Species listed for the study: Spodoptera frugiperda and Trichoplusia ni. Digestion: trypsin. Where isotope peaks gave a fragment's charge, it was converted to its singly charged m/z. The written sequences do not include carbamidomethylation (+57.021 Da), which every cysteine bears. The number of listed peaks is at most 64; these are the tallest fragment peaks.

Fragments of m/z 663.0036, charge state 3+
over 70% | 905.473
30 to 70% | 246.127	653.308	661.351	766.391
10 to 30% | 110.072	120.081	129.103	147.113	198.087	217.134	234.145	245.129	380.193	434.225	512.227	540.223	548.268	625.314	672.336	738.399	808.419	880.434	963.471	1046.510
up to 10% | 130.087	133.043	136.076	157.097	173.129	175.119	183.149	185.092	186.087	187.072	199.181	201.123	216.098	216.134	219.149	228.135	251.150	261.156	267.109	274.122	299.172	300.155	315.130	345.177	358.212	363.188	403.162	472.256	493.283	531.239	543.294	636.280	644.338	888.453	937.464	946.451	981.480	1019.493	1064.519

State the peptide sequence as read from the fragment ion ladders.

The precursor appears at m/z 663.0036 with charge 3+; its neutral mass is 1985.989 Da.

y ladder, starting at 19.018 for water plus a proton, read from the C-terminus:
y1 147.113: +128.095 = K
y2 234.145: +87.032 = S
y3 363.188: +129.043 = E
y4 434.225: +71.037 = A
y5 548.268: +114.043 = N
y6 661.351: +113.083 = L/I
y7 808.419: +147.068 = F
y8 905.473: +97.054 = P
MH+ minus the last y ion: 1081.52 = a stretch that the mass alone does not identify

Reading the b ions from the N-terminus, with a proton (1.007) as the start:
b2 274.122: +273.115 = possibly C(+57.02) + L/I, or S + W
b3 403.162: +129.040 = E
b4 540.223: +137.061 = H
b5 653.308: +113.085 = L/I
b6 766.391: +113.083 = L/I
b7 880.434: +114.043 = N
b8 981.480: +101.046 = T

Between the cleavages of b 981.480 and y 905.473, by the precursor mass: 101.05 = T

The steps fix <gap 273.115>EHLLNTTPFLNAESK, where a mass stands for residues that they leave open. I and L are not distinguished.

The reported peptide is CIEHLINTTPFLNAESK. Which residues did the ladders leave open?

The gap of 273.115 is C(+57.02)I, calculated 273.115.
The peptide's calculated mass is 1985.988 Da.

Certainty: 99%
Peak annotations: y8 = 905.473 | b5 = 653.308 | a2 = 246.127 | b6 = 766.391 | y6 = 661.351 | b8-H2O = 963.471 | b4 = 540.223 | internal PF-CO = 217.134 | b7 = 880.434 | internal PF = 245.129 | y7 = 808.419 | y2 = 234.145 | y5 = 548.268 | immonium F = 120.081 | a5 = 625.314 | internal NT-H2O = 198.087 | immonium H = 110.072 | y1-H2O = 129.103 | a6 = 738.399 | internal IEH = 380.193 | y4 = 434.225 | internal PFLNAE = 672.336 | a4 = 512.227 | y1 = 147.113 | internal PFLNA = 543.294 | internal PFL = 358.212 | internal EH = 267.109 | a1 = 133.043 | b2 = 274.122 | b8 = 981.480 | y1-NH3 = 130.087 | y3-H2O = 345.177 | b9-H2O = 1064.519 | internal IN = 228.135 | internal PFLN = 472.256 | internal NT = 216.098 | internal HL = 251.150 | internal NA = 186.087 | y3 = 363.188 | internal TTP = 300.155 | y8-NH3 = 888.453 | internal LNA = 299.172 | y2-H2O = 216.134 | b3 = 403.162 | internal NAE = 315.130 | y5-NH3 = 531.239